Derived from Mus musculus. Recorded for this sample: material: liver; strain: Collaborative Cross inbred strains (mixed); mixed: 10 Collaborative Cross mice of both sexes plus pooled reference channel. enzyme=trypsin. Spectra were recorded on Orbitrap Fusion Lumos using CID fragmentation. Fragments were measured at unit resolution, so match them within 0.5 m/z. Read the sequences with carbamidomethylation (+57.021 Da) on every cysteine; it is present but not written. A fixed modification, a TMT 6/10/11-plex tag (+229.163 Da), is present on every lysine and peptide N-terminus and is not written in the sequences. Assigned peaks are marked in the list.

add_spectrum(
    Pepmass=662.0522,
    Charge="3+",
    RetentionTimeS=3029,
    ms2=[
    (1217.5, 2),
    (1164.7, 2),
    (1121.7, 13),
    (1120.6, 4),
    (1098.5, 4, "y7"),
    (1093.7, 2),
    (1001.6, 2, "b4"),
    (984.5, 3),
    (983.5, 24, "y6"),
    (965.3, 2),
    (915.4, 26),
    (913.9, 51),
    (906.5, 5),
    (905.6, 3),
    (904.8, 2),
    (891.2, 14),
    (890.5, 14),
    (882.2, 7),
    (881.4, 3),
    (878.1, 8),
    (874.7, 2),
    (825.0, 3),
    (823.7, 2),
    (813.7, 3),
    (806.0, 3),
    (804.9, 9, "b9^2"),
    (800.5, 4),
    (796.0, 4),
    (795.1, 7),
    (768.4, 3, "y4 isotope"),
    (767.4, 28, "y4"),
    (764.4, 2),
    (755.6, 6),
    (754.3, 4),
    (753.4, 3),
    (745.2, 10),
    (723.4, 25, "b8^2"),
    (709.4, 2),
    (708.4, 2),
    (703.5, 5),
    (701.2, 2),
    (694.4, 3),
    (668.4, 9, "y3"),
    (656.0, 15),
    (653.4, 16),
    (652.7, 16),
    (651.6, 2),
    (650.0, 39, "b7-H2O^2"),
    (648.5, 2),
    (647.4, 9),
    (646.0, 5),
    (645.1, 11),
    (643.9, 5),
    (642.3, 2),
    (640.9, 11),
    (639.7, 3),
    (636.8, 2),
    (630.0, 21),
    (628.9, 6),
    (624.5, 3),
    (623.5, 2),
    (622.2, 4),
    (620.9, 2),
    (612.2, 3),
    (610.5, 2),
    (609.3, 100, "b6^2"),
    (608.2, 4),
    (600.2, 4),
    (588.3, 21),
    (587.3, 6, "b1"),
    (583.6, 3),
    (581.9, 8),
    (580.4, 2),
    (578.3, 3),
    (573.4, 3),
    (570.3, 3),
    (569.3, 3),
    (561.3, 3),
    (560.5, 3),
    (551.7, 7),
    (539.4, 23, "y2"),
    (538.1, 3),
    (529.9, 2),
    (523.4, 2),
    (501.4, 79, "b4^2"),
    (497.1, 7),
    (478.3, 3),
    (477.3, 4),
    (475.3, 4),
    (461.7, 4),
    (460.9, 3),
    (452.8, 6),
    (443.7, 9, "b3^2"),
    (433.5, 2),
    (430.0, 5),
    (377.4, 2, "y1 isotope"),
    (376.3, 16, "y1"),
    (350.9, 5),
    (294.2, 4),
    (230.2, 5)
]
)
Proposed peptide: KLWDTDVEYK
Confidence: 99%
Mods: only the fixed ones
Backbone bonds with an ion: 7 of 9
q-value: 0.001
Protein's organism: Mus musculus
Cleavage: one end was not made by the enzyme
Order not fixed by the main ion series: L2-W3, T5-D6